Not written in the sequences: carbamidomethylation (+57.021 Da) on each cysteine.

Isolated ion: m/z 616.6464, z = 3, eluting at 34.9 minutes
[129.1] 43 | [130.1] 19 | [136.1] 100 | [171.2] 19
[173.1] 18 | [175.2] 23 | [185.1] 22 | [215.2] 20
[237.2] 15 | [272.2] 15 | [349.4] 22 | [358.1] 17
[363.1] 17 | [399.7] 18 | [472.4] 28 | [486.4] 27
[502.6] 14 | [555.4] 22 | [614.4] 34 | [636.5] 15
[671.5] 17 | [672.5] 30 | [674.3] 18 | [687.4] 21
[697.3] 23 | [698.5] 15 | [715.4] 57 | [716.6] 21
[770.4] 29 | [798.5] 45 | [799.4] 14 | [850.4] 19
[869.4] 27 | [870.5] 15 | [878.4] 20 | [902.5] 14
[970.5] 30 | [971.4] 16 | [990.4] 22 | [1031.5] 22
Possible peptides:
#1 DRTLQTYTAGADHALSK (prob. 0.99)
Molecular formula: C78H126N24O28
Error: +0.0 ppm
Matched intensity: 53%
From protein: Phosphoribosylaminoimidazole-succinocarboxamide synthase (purC, A0R4I0)
Residues: 178-194
Residues the ladder does not order: D1-R2, T3-Q5, G10-D12, H13-K17
Peak identities: 136.1 (Y immonium); 715.4 (b6); 798.5 (y8); 129.1 (y1-H2O); 614.4 (b5); 970.5 (y10); 869.4 (y9); 697.3 (b6-H2O); 555.4 (y5); 687.4 (a6); 716.6 (b6 13C); 878.4 (b7); 399.7 (y8 2+); 971.4 (y10 13C); 870.5 (y9 13C); 272.2 (b2); 799.4 (y8 13C)

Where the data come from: The biological source of the sample is Mycolicibacterium smegmatis. Sample conditions: material: whole cells; medium: Middlebrook 7H9; time: mid-exponential phase (OD600 0.8); genotype: nagA deletion mutant. Enzyme used for proteolysis: trypsin. The spectra were recorded on Orbitrap Fusion. Fragment m/z values are accurate only to about 0.5.